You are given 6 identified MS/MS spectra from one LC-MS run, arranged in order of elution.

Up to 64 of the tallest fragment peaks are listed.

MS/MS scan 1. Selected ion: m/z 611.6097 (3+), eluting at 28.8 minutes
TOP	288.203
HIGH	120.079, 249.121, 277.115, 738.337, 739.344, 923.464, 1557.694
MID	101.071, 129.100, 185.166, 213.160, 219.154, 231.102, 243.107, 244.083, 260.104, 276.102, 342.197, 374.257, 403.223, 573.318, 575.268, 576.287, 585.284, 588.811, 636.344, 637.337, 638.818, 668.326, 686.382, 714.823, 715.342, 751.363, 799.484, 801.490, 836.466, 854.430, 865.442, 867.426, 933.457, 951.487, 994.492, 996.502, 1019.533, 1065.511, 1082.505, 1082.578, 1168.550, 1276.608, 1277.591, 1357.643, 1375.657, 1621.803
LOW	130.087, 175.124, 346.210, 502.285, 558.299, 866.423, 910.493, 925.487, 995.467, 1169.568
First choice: FEEMQSSAGKYGDDLR
How sure: very high
Alternative assignments: none found
Formula: C77H117N21O29S | Theoretical neutral mass: 1831.8047 Da | Intensity explained: 36%
Peak annotations:
  288.203 y2
  120.079 Imm-F
  249.121 a2
  277.115 b2
  738.337 y6
  923.464 y8
  994.492 y9
  575.268 y5
  1168.550 y11
  403.223 y3
  101.071 Imm-Q
  866.423 y7

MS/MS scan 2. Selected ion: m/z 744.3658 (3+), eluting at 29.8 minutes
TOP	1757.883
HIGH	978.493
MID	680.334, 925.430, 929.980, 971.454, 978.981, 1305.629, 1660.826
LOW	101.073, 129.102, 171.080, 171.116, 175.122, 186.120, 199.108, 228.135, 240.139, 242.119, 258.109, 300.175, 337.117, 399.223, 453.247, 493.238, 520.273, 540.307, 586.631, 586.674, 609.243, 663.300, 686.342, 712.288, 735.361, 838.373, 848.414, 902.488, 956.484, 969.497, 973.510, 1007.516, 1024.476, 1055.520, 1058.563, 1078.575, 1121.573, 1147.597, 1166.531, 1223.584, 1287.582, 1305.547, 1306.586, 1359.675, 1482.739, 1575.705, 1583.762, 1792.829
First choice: SSTPTPAAGRPSPVSTGC(+57.02)PFTR
How sure: high
Alternative assignments: none found
Formula: C94H151N29O32S | Theoretical neutral mass: 2230.0801 Da | Intensity explained: 51%
Peak annotations:
  1757.883 y17
  978.493 y19 2+
  925.430 y8
  1660.826 y16
  1305.629 y12
  929.980 y18 2+
  838.373 y7
  199.108 internal TP
  258.109 b3-H2O
  663.300 y5-NH3
  969.497 y19-H2O 2+
  1024.476 y9
  175.122 y1

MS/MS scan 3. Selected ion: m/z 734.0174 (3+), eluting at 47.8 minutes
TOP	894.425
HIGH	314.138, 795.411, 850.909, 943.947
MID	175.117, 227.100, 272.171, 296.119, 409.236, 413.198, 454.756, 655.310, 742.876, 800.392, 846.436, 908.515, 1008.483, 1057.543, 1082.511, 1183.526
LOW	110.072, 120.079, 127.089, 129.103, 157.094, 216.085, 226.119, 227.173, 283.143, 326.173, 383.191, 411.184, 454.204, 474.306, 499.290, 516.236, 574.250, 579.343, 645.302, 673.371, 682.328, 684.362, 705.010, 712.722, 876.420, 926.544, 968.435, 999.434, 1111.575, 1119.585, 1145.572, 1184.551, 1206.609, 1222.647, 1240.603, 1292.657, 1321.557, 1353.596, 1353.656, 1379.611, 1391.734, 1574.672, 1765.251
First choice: SPEVSTDSSSSLDTIREFSR
How sure: high
Alternative assignments: none found
Formula: C90H146N26O38 | Theoretical neutral mass: 2199.0291 Da | Intensity explained: 47%
Peak annotations:
  894.425 y16 2+
  943.947 y17 2+
  850.909 y15 2+
  314.138 b3
  742.876 y13 2+
  413.198 b4
  1008.483 y18 2+
  296.119 b3-H2O
  800.392 y14 2+
  454.756 y7 2+
  175.117 y1
  705.010 y19 3+
  120.079 Imm-F
  326.173 internal PEV
  1119.585 y9-NH3
  1206.609 y10-NH3
  1292.657 y11-H2O

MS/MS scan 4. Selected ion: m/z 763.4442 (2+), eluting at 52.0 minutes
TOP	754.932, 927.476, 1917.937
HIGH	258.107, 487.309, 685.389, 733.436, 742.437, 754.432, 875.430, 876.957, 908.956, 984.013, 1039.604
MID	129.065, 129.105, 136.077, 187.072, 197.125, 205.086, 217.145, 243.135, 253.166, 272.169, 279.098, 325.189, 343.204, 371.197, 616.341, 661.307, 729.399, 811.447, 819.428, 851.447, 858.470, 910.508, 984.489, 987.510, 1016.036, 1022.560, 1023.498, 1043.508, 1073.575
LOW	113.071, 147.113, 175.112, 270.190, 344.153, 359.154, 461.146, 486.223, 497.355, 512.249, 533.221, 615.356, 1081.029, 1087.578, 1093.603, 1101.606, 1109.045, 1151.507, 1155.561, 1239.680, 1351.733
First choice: LRIRELEEALQR
How sure: high
Alternative assignments: none found
Formula: C65H116N22O20 | Theoretical neutral mass: 1524.8736 Da | Intensity explained: 21%
Peak annotations:
  754.932 prec-NH3 2+
  754.432 prec-H2O 2+
  1039.604 b8
  616.341 y5
  858.470 y7
  987.510 y8
  1022.560 b8-NH3
  253.166 b2-NH3
  270.190 b2
  1093.603 b9-NH3
  1239.680 y10-NH3

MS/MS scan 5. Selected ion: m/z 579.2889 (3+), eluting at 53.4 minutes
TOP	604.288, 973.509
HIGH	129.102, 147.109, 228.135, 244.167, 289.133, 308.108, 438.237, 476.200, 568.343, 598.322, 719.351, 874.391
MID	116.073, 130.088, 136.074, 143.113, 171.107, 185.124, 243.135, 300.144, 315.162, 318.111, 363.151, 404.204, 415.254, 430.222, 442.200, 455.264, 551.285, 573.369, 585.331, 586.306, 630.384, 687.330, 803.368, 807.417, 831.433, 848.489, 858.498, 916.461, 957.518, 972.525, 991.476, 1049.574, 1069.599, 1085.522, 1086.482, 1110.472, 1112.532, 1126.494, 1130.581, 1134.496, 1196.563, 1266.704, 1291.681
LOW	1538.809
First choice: AGVINLSM(+15.99)NTPAFC(+57.02)KP
How sure: very high
Alternative assignments: none found
Formula: C75H122N20O23S2 | Theoretical neutral mass: 1734.8433 Da | Intensity explained: 25%
Peak annotations:
  719.351 y6
  228.135 b3
  476.200 internal PAFC(+57.02)
  438.237 b5-NH3
  568.343 b6
  244.167 y2
  803.368 y7-NH3
  404.204 y3
  455.264 b5
  116.073 y1
  916.461 b9

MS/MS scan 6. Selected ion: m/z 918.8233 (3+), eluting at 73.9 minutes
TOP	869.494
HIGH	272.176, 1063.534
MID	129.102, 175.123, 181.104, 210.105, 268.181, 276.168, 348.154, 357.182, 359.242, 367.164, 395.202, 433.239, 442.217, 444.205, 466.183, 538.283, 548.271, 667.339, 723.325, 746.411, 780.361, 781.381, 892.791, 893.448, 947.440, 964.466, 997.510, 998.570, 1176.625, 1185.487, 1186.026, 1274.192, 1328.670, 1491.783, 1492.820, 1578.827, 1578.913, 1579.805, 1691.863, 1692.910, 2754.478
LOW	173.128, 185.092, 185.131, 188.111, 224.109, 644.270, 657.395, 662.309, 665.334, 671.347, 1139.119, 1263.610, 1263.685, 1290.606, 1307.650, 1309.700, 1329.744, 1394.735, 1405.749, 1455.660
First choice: HAASIGADGIAVISPSYFKPINADALR
How sure: high
Alternative assignments: none found
Formula: C124H196N34O37 | Theoretical neutral mass: 2753.4501 Da | Intensity explained: 34%
Peak annotations:
  869.494 y8
  1063.534 b12
  1491.783 y13
  964.466 b11
  1176.625 b13
  893.448 b10
  348.154 internal PSY
  780.361 b9
  1578.827 y14
  359.242 y3
  746.411 y13 2+
  1263.685 b14
  1394.735 y12

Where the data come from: organism=Cyprinus carpio. The study examines how common carp skin mucus proteins change after exposure to the ciliate parasite Ichthyophthirius multifiliis. Fish were exposed by cohabitation with naturally infected gourami, and their skin mucus was sampled at 1 and 9 days post-exposure, alongside non-exposed controls (3 fish per group). Experimental condition: material: skin mucus; treatment: non-exposed control; group: non-exposed control. Proteolysis: trypsin. These spectra were measured on TripleTOF 5600.